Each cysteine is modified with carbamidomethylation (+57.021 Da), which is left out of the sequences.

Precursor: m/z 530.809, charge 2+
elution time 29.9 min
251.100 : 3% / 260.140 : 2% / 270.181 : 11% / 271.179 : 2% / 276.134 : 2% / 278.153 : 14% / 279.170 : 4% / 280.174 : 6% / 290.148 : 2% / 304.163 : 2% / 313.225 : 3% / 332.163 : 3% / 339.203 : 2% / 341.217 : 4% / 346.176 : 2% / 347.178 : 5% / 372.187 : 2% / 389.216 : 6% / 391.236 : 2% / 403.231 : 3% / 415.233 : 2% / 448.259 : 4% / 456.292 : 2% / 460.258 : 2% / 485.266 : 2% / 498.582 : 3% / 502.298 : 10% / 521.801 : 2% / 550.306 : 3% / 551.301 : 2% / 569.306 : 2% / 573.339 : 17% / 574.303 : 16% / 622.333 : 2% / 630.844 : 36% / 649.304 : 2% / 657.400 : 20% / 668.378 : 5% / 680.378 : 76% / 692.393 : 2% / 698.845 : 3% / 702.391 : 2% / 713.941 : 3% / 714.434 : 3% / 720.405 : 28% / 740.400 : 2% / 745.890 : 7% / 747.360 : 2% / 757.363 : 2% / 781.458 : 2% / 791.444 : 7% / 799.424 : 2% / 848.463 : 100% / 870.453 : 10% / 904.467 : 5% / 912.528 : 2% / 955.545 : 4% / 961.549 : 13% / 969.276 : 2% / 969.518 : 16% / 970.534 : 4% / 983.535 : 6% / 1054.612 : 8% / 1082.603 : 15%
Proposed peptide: VLGAFALVDR (confident, 99%)
Molecular formula: C49H81N13O13
Theoretical neutral mass: 1059.6077 Da
Bonds covered: 8 of 9
From protein: Orotate phosphoribosyltransferase (pyrE, Q1D3H4)
Location: 153-162
Taxon: Myxococcus xanthus
Measured neutral mass: 1059.603 Da
Residues the ladder does not order: D9-R10
Identified fragments:
251.100 : 3% ? / 260.140 : 2% ? / 270.181 : 11% b3 / 271.179 : 2% ? / 276.134 : 2% int. GAF / 278.153 : 14% ? / 279.170 : 4% ? / 280.174 : 6% ? / 290.148 : 2% y2 / 304.163 : 2% ? / 313.225 : 3% a4 / 332.163 : 3% ? / 339.203 : 2% ? / 341.217 : 4% b4 / 346.176 : 2% ? / 347.178 : 5% ? / 372.187 : 2% y3-NH3 / 389.216 : 6% y3 / 391.236 : 2% ? / 403.231 : 3% ? / 415.233 : 2% ? / 448.259 : 4% ? / 456.292 : 2% ? / 460.258 : 2% ? / 485.266 : 2% y4-NH3 / 498.582 : 3% ? / 502.298 : 10% y4 / 521.801 : 2% parent-H2O²⁺ / 550.306 : 3% ? / 551.301 : 2% ? / 569.306 : 2% ? / 573.339 : 17% y5 / 574.303 : 16% ? / 622.333 : 2% ? / 630.844 : 36% ? / 649.304 : 2% ? / 657.400 : 20% ? / 668.378 : 5% ? / 680.378 : 76% ? / 692.393 : 2% ? / 698.845 : 3% ? / 702.391 : 2% y6-H2O / 713.941 : 3% ? / 714.434 : 3% ? / 720.405 : 28% y6 / 740.400 : 2% ? / 745.890 : 7% ? / 747.360 : 2% ? / 757.363 : 2% ? / 781.458 : 2% ? / 791.444 : 7% y7 / 799.424 : 2% ? / 848.463 : 100% y8 / 870.453 : 10% ? / 904.467 : 5% ? / 912.528 : 2% ? / 955.545 : 4% ? / 961.549 : 13% y9 / 969.276 : 2% ? / 969.518 : 16% ? / 970.534 : 4% ? / 983.535 : 6% ? / 1054.612 : 8% ? / 1082.603 : 15% ?
Further peaks fit a co-eluting peptide: TMVISRPDLMGLMK/3 at m/z 531.28, with 278.153 = y2, 332.163 = b3, 391.236 = y3, 448.259 = y4, 904.467 = y8

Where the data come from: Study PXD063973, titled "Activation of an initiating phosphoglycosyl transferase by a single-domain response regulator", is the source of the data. In terms of species, the sample is from Myxococcus xanthus DK 1622. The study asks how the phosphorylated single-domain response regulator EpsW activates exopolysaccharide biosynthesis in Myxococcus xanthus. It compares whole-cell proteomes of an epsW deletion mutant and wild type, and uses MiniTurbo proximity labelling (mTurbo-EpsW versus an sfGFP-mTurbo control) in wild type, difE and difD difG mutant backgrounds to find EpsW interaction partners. Recorded for this sample: strain: DK1622 background; material: cells. Digested with trypsin. Instrument used: Orbitrap Exploris 480. Fragmentation used: HCD.